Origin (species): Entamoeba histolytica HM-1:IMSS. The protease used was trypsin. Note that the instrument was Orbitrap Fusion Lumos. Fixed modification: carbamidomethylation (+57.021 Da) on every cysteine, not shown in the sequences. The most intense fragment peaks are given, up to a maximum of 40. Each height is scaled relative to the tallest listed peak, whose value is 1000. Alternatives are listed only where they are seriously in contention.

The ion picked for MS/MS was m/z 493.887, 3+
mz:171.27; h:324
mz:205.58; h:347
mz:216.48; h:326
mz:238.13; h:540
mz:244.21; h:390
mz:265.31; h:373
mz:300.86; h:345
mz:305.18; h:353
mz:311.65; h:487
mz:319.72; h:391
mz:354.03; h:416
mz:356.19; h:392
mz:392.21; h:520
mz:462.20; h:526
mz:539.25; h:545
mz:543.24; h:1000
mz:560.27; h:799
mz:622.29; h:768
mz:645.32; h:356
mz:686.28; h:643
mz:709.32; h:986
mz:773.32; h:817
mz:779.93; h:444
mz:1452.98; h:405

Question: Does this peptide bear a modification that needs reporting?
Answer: Yes, record oxidation on M8 and oxidation on M9.

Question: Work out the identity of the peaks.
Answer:
- y3 +GTK, 305.18
- y4 +S, 392.21
- y5 +M(ox), 539.25
- y6 +M(ox), 686.28
- y7 +S, 773.32
- b5, 560.27
- y6-CH4SO, 622.29
- y7-CH4SO, 709.32
- b5-NH3, 543.24
- b8-H2O++, 462.20

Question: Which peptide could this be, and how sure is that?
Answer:
  KTSENFSM(ox)M(ox)SGTK (99%)

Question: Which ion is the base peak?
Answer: It is b5-NH3 at m/z 543.24: the first 5 residues (KTSEN), charge 1+ after loss of ammonia.

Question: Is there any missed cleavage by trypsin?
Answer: The enzyme failed to cut after K1, giving a count of 1.